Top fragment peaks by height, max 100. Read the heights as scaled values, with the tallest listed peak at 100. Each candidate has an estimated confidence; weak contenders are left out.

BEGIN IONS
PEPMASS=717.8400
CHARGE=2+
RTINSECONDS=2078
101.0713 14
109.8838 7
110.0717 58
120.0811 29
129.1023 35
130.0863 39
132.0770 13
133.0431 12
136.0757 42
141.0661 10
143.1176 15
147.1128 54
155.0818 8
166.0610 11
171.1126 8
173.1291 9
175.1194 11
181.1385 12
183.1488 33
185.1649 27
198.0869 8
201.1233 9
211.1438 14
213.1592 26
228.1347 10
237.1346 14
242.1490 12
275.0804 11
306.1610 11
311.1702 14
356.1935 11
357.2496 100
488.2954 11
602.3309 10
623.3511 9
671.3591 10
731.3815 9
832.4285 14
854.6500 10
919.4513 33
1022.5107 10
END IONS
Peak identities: 147.1128 -> y1, 357.2496 -> y3, 488.2954 -> y4, 602.3309 -> y5, 731.3815 -> y6, 832.4285 -> y7, 919.4513 -> y8, 242.1490 -> b3, 356.1935 -> b4, 129.1023 -> y1-H2O, 130.0863 -> y1-NH3, 101.0713 -> a2, 133.0431 -> immonium C(cam)
Candidate sequences:
* AGLNC(+57.02)STENMPIK, 99%
Modifications: carbamidomethylation on C5 | Calculated monoisotopic mass: 1433.6643 Da | Share of listed intensity explained: 44% | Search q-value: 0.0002 | Protein match: Eukaryotic translation initiation factor 2 subunit 1 (EIF2S1, P05198) | Residues: 214-226 | Taxon: Homo sapiens | Residues the ladder does not order: A1-L3, P11-I12

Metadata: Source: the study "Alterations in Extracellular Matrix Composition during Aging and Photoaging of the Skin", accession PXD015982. Species sampled: Homo sapiens. Digestion of the proteins employed trypsin. Data were collected on LTQ Orbitrap Velos.